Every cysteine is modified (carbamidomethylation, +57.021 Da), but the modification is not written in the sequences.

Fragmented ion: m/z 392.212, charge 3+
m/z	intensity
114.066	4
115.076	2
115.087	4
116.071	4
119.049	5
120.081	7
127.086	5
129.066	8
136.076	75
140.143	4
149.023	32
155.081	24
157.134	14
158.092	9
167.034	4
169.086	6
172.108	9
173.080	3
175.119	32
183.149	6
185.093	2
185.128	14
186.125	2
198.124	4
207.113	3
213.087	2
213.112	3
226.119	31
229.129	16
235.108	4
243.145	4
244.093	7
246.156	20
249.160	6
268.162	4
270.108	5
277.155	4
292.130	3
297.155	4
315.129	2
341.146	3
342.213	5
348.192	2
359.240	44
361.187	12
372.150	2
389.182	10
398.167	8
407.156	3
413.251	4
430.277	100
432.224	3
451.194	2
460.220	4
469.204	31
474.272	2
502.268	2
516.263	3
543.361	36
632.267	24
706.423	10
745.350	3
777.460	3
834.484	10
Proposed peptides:
* AGDPGAYLALAR, probability 0.99
Formula: C52H83N15O16
Calculated monoisotopic mass: 1173.6142 Da
Share of listed intensity explained: 80%
Backbone bonds with an ion: 10 of 11
Organism: Synechococcus elongatus
Peaks accounted for: 175.119 [y1], 246.156 [y2], 359.240 [y3], 430.277 [y4], 543.361 [y5], 706.423 [y6], 777.460 [y7], 834.484 [y8], 129.066 [b2], 244.093 [b3], 341.146 [b4], 398.167 [b5], 469.204 [b6], 632.267 [b7], 745.350 [b8], 158.092 [y1-NH3], 229.129 [y2-NH3], 342.213 [y3-NH3], 413.251 [y4-NH3], 451.194 [b6-H2O], 127.086 [internal-PG-CO], 155.081 [internal-PG], 157.134 [internal-LA-CO], 185.093 [internal-DP-CO], 185.128 [internal-LA], 207.113 [internal-AY-CO], 213.087 [internal-DP], 226.119 [internal-PGA], 235.108 [internal-AY], 249.160 [internal-YL-CO], 270.108 [internal-GDP], 277.155 [internal-YL], 292.130 [internal-GAY], 348.192 [internal-AYL], 389.182 [internal-PGAY], 502.268 [internal-PGAYL], 136.076 [imm(Y)]

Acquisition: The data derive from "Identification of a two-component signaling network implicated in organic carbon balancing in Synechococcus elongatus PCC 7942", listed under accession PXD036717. The sample was obtained from Synechococcus elongatus PCC 7942 = FACHB-805. APEX2 proximity labeling with biotin phenol and H2O2, streptavidin enrichment, SDS-PAGE, in-gel trypsin digestion; nanoLC C18 with Easy-nLC 1000, Q Exactive, top-15 DDA with HCD. Experimental condition: strain: PCC 7942; material: cells; genotype: sucrose export strain (CscB-SPS); extract: streptavidin-enriched biotinylated proteins; comparison: RpaA-APEX2 bait versus parent strain without fusion. Enzymatic digestion was performed using trypsin. The measurements were made on Q Exactive. Processing: isotope clusters collapsed and converted to charge 1; other peaks left as measured.